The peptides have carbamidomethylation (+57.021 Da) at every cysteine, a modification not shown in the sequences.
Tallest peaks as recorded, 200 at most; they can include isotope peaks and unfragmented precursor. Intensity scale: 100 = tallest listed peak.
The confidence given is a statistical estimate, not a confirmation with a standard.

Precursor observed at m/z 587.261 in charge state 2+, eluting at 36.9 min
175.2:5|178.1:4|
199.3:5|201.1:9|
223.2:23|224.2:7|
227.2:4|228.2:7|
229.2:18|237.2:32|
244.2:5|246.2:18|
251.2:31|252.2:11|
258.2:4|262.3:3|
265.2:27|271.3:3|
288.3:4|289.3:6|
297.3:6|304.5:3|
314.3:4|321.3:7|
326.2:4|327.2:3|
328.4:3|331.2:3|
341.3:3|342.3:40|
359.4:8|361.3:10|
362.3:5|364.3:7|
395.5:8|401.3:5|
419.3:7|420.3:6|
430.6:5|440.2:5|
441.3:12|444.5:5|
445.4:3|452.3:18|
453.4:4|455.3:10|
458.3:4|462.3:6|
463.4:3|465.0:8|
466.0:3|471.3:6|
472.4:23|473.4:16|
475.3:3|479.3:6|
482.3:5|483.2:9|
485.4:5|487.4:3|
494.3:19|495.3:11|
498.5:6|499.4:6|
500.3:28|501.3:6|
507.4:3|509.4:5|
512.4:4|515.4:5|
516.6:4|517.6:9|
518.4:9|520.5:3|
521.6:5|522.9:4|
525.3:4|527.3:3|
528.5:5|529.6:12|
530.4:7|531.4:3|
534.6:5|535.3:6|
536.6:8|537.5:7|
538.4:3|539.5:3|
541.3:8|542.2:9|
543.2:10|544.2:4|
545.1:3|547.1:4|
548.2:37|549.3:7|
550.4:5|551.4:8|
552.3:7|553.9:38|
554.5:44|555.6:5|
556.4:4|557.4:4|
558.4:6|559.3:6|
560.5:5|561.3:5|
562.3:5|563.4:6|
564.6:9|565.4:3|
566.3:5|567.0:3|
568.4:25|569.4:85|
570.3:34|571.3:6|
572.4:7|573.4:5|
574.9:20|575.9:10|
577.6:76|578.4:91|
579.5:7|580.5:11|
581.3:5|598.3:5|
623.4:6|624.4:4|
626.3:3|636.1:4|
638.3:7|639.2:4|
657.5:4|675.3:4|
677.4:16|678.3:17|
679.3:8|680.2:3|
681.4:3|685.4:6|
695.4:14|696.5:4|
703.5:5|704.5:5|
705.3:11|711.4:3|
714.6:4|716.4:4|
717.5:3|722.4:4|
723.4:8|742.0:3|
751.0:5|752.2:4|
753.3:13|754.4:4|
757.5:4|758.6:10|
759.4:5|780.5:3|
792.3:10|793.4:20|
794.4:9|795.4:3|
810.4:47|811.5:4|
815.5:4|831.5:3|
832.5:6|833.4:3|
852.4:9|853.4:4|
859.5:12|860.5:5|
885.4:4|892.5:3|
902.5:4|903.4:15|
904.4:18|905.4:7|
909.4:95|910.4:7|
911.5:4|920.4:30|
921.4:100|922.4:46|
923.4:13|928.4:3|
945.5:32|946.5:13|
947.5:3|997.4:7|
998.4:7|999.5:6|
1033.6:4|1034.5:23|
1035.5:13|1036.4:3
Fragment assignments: 175.2 y_1 | 289.3 y_2 | 452.3 y_3 | 581.3 y_4 | 695.4 y_5 | 810.4 y_6 | 909.4 y_7 | 455.3 y_7^2+ | 265.2 b_2 | 479.3 b_4 | 722.4 b_6 | 885.4 b_7 | 677.4 y_5-H2O | 678.3 y_5-NH3 | 792.3 y_6-H2O | 793.4 y_6-NH3 | 705.3 b_6-NH3 | 237.2 a_2 | 578.4 p-H2O^2+ | 453.4 y_3 isotope | 679.3 y_5-NH3 isotope | 696.5 y_5 isotope | 794.4 y_6-NH3 isotope | 811.5 y_6 isotope | 910.4 y_7 isotope
Peptide candidates:
* TYVDNEYNR (0.99)
Mods: none
Molecular formula: C50H72N14O19
Calculated monoisotopic mass: 1172.5098 Da
Explained intensity: 22%
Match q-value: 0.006
Precursor neutral mass: 1172.507 Da
Order taken from the database: T1-Y2

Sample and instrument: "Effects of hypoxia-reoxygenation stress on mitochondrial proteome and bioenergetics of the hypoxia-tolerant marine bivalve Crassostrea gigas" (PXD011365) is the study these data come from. Species sampled: Magallana gigas. Recorded for this sample: material: gill mitochondria; extract: phosphoprotein-enriched mitochondrial proteins. The peptides come from proteins digested with trypsin. Frag. method: CID. Fragment m/z values are accurate only to about 0.5.